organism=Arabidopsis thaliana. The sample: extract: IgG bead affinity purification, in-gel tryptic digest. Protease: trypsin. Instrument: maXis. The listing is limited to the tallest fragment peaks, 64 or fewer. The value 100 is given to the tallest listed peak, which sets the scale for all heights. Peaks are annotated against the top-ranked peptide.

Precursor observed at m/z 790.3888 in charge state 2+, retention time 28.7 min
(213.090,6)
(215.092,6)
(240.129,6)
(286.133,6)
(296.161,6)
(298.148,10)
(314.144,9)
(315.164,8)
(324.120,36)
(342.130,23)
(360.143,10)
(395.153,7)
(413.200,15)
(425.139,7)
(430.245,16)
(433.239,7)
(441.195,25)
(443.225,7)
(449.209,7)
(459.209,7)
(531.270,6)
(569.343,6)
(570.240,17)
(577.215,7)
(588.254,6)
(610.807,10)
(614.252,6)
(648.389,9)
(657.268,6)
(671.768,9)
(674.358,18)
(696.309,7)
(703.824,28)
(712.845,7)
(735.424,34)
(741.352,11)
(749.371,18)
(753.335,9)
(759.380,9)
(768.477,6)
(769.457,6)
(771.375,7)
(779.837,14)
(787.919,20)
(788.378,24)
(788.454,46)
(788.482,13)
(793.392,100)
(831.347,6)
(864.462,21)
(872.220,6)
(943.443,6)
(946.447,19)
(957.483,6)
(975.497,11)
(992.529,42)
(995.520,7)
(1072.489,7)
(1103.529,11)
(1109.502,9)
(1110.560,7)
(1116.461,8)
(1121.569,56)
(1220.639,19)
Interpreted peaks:
648.39  y6
735.42  y7 +S
864.46  y8 +E
992.53  y9 +Q
1121.57  y10 +E
1220.64  y11 +V
360.14  b3 +[Acetyl]-STE
459.21  b4 +V
588.25  b5 +E
975.50  y9-NH3
213.09  b2-H2O
342.13  b3-H2O
441.20  b4-H2O
570.24  b5-H2O
1116.46  b10-H2O
Putative peptide: [Acetyl]-STEVEQESTTSVLK
Match confidence: very low, 30%
Measured neutral mass: 1578.763 Da